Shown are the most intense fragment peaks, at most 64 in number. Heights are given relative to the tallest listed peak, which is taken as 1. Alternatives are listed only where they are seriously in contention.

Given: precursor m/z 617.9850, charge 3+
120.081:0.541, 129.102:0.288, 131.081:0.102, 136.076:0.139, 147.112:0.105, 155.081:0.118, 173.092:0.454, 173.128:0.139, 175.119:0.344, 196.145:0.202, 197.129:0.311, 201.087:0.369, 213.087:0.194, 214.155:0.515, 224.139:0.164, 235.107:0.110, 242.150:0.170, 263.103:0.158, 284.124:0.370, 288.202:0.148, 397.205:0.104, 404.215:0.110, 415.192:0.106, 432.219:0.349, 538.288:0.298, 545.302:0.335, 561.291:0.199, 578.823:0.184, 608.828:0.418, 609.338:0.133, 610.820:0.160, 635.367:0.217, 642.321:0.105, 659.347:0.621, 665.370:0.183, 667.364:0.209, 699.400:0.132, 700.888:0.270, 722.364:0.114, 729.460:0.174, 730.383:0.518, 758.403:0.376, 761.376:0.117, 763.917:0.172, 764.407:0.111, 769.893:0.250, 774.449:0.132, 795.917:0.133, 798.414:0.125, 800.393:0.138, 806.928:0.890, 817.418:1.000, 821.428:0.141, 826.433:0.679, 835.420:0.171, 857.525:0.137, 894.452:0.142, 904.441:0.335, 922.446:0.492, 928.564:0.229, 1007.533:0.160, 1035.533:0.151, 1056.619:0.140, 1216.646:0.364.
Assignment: AEIMRSFSLSANLQER
Chance of being right: 0.99
Elemental formula: C78H130N24O26S | Precursor mass error: +1.2 ppm | Share of listed intensity explained: 45% | Precursor neutral mass: 1850.933 Da
Peak identities: {"120.081": "Imm-F", "173.092": "a(2)", "175.119": "y(1)", "201.087": "b(2)", "235.107": "int SF", "415.192": "y(3)-NH3", "432.219": "y(3)", "545.302": "y(4)", "642.321": "y(5)-NH3", "659.347": "y(5)", "730.383": "y(6)", "761.376": "y(13)-NH3++", "769.893": "y(13)++", "800.393": "y(7)-NH3", "817.418": "y(7)", "826.433": "y(14)++", "835.420": "b(7)", "894.452": "a(8)", "904.441": "b(8)-H2O", "922.446": "b(8)", "1007.533": "a(9)", "1035.533": "b(9)"}
Another precursor seems to contribute: QLPDAIC[+57.0215]QAQALKELR/3 at m/z 618.67, with b(2) 242.150, y(2) 288.202, y(6) 729.460, y(7) 857.525, y(8) 928.564, y(9) 1056.619, y(10) 1216.646

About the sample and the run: Sample details: run type: standard. Fragmentation was done with HCD. The peptides are synthetic standards.